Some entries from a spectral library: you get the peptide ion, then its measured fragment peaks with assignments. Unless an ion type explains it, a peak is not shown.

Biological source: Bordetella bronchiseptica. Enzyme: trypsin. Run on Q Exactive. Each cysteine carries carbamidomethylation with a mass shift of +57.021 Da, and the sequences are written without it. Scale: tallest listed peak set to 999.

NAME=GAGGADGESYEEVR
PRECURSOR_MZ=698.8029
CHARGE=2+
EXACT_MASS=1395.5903
101.072=617 [a2]
102.055=191 [E immonium]
112.087=77 [R-17 immonium]
115.051=131 [int GG]
129.066=885 [b2]
136.076=261 [Y immonium]
157.109=110 [y1-18]
158.093=198 [a3]
159.076=140 [int AD-28]
173.054=66 [int DG]
175.119=819 [y1]
186.088=519 [b3]
187.071=301 [int AD]
215.114=204 [a4]
243.109=370 [b4]
244.092=176 [int GAD]
257.162=106 [y2-17]
274.188=581 [y2]
286.152=406 [a5]
301.114=344 [int GGAD]
314.146=83 [b5]
403.231=284 [y3]
411.165=106 [b6-18]
532.272=303 [y4]
695.334=203 [y5]
782.368=923 [y6]
911.414=282 [y7]
950.422=129 [y8-18]
968.434=999 [y8]
1083.459=829 [y9]
1268.533=125 [y12]
END
Confidence in the match: near certain

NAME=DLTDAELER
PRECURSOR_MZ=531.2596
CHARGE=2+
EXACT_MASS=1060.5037
102.056=13 [E immonium]
112.087=17 [R-17 immonium]
158.092=25 [y1-17]
159.077=18 [int DA-28]
175.119=208 [y1]
187.072=15 [int DA]
187.144=10 [int LT-28]
189.087=32 [int TD-28]
197.129=17 [int LT-18]
201.086=24 [int AE]
201.124=999 [a2]
215.139=23 [int LT]
217.082=70 [int TD]
229.118=148 [b2]
243.134=19 [int EL]
270.107=14 [int TDA-18]
287.135=41 [y2-17]
288.119=43 [int TDA]
304.161=29 [y2]
312.157=12 [b3-18]
314.171=14 [int AEL]
316.113=23 [int DAE]
400.220=28 [y3-17]
417.163=22 [int TDAE]
417.245=108 [y3]
546.288=90 [y4]
617.326=298 [y5]
714.343=11 [y6-18]
732.353=221 [y6]
815.387=20 [y7-18]
833.401=300 [y7]
END
Confidence in the match: near certain